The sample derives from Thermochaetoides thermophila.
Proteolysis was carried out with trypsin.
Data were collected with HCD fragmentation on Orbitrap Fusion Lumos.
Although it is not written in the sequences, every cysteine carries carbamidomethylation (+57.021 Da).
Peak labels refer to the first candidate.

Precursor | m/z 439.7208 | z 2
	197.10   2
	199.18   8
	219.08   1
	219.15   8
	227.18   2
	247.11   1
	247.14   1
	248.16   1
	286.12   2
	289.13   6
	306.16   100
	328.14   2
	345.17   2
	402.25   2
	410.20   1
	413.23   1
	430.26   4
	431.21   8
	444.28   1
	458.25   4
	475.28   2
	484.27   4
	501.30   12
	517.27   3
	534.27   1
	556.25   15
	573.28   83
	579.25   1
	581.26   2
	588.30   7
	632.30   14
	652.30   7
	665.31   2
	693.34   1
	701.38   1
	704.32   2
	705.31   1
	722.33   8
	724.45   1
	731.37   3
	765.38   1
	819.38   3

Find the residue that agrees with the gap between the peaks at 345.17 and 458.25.
A residue mass of 113.08, that of leucine or isoleucine (L/I), matches the observed gap of 113.08.

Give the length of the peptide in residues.
7 residues.

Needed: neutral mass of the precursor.
Subtract 1.00728 from the m/z and multiply the result by 2: 877.427 Da.

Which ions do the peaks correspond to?
y2+: 306.16
b5+: 573.28
b5-NH3+: 556.25
y6+: 722.33
precursor-NH3++: 431.21
y2-NH3+: 289.13
b4+: 458.25
a4+: 430.26
b6+: 704.32
b2-NH3+: 197.10
y5+: 665.31
b3+: 345.17
b3-NH3+: 328.14
y6-NH3+: 705.31
y4+: 534.27

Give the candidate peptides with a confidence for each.
RGMIDMR
Reliability: secure, 99%

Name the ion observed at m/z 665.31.
The m/z 665.31 peak is y5+, meaning the last 5 residues (MIDMR), charge 1+.

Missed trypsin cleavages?
The number of missed sites is 1: after R1.